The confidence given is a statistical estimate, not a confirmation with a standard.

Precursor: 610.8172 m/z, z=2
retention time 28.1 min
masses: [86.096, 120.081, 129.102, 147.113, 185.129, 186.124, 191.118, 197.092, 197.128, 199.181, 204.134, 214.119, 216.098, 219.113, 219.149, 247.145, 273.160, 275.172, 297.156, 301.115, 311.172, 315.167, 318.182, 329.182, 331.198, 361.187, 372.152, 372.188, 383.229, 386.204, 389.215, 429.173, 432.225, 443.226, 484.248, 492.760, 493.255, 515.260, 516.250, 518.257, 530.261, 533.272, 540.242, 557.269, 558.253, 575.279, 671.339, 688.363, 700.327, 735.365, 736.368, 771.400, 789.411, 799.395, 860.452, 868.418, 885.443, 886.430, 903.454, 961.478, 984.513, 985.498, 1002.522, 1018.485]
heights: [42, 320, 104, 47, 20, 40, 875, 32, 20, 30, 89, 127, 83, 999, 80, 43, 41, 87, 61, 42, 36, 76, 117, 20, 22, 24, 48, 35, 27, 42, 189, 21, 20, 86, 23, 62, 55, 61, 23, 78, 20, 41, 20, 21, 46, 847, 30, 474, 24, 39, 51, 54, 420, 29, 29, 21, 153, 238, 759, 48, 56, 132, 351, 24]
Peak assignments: {"y1 +K": 147.113, "y2 +G": 204.134, "y3 +A": 275.172, "y4 +N": 389.215, "y5 +E": 518.257, "y6 +G": 575.279, "y7 +I": 688.363, "y8 +T": 789.411, "y9 +N": 903.454, "y10 +V": 1002.522, "b2 +AF": 219.113, "b3 +V": 318.182, "b4 +N": 432.225, "b5 +T": 533.272, "y1-H2O": 129.102, "y2-H2O": 186.124, "y4-NH3": 372.188, "y6-H2O": 557.269, "y6-NH3": 558.253, "y7-NH3": 671.339, "y8-H2O": 771.400, "y8-H2O++": 386.204, "y9-H2O": 885.443, "y9-NH3": 886.430, "y9-H2O++": 443.226, "y10-H2O": 984.513, "y10-NH3": 985.498, "y10-H2O++": 492.760, "y10-NH3++": 493.255, "b5-H2O": 515.260, "b5-NH3": 516.250, "a2": 191.118, "int(VN)": 214.119, "int(NT)": 216.098, "int(FV-CO)": 219.149, "int(FV)": 247.145, "int(VNT-H2O)": 297.156, "int(GEN)": 301.115, "int(NTI-H2O)": 311.172, "int(VNT)": 315.167, "int(NTI)": 329.182, "int(FVN)": 361.187, "int(GENA)": 372.152, "immonium L/I": 86.096, "immonium F": 120.081}
Likeliest peptide: AFVNTIGENAGK
Assignment confidence: 99%
Next best: nothing close
PTMs: none
Formula: C53H85N15O18
Calculated monoisotopic mass: 1219.6197 Da
Precursor mass error: +0.1 ppm
Share of listed intensity explained: 93%

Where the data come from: Sample: Prevotella intermedia ATCC 25611 = DSM 20706. Experimental condition: strain: ATCC 25611. Digest: trypsin. Note that the instrument was Orbitrap Fusion Lumos.